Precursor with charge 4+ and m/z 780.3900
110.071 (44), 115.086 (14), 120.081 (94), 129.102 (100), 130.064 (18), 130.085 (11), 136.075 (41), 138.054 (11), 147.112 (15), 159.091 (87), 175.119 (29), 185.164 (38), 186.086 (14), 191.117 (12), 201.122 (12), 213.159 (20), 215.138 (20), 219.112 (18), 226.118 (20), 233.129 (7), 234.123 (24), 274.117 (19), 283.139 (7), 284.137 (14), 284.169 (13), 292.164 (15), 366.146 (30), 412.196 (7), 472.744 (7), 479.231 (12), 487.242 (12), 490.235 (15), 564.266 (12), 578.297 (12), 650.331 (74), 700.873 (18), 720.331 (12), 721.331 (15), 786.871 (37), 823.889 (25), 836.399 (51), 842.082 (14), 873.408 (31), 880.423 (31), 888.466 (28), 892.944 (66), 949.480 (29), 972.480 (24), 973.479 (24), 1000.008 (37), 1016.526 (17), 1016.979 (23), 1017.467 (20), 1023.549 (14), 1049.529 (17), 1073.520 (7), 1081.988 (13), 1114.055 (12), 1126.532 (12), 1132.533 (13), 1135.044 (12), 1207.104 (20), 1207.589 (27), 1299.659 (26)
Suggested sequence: FAM(+15.99)IVQGEEVTLLVNC(+57.02)EEHSRIPFQR
Assignment confidence: 0.99
Formula: C136H216N38O42S2 | Stretches of unproven order: F1-A2, G7-E8, N15-Q25
Peaks accounted for:
110.071 (44) <imm H>, 115.086 (14) <unknown>, 120.081 (94) <imm F>, 129.102 (100) <unknown>, 130.064 (18) <unknown>, 130.085 (11) <unknown>, 136.075 (41) <unknown>, 138.054 (11) <unknown>, 147.112 (15) <unknown>, 159.091 (87) <unknown>, 175.119 (29) <y1>, 185.164 (38) <unknown>, 186.086 (14) <unknown>, 191.117 (12) <a2>, 201.122 (12) <unknown>, 213.159 (20) <unknown>, 215.138 (20) <unknown>, 219.112 (18) <b2>, 226.118 (20) <unknown>, 233.129 (7) <unknown>, 234.123 (24) <unknown>, 274.117 (19) <unknown>, 283.139 (7) <unknown>, 284.137 (14) <unknown>, 284.169 (13) <unknown>, 292.164 (15) <unknown>, 366.146 (30) <b3>, 412.196 (7) <unknown>, 472.744 (7) <unknown>, 479.231 (12) <b4>, 487.242 (12) <unknown>, 490.235 (15) <unknown>, 564.266 (12) <unknown>, 578.297 (12) <b5>, 650.331 (74) <unknown>, 700.873 (18) <unknown>, 720.331 (12) <unknown>, 721.331 (15) <y11-NH3++>, 786.871 (37) <y12++>, 823.889 (25) <unknown>, 836.399 (51) <y13++>, 842.082 (14) <unknown>, 873.408 (31) <unknown>, 880.423 (31) <unknown>, 888.466 (28) <unknown>, 892.944 (66) <y14++>, 949.480 (29) <y15++>, 972.480 (24) <unknown>, 973.479 (24) <unknown>, 1000.008 (37) <y16++>, 1016.526 (17) <unknown>, 1016.979 (23) <unknown>, 1017.467 (20) <unknown>, 1023.549 (14) <y8-NH3>, 1049.529 (17) <y17++>, 1073.520 (7) <unknown>, 1081.988 (13) <unknown>, 1114.055 (12) <y18++>, 1126.532 (12) <unknown>, 1132.533 (13) <unknown>, 1135.044 (12) <unknown>, 1207.104 (20) <y20++>, 1207.589 (27) <unknown>, 1299.659 (26) <unknown>

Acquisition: The sample was taken from Homo sapiens. Experimental condition: material: urine; clinical group: healthy; extract: protein fraction (ultrafiltration retentate, digested); fraction: fraction 7-9; method: LC-MS/MS, Q Exactive. How were the ions fragmented? By HCD.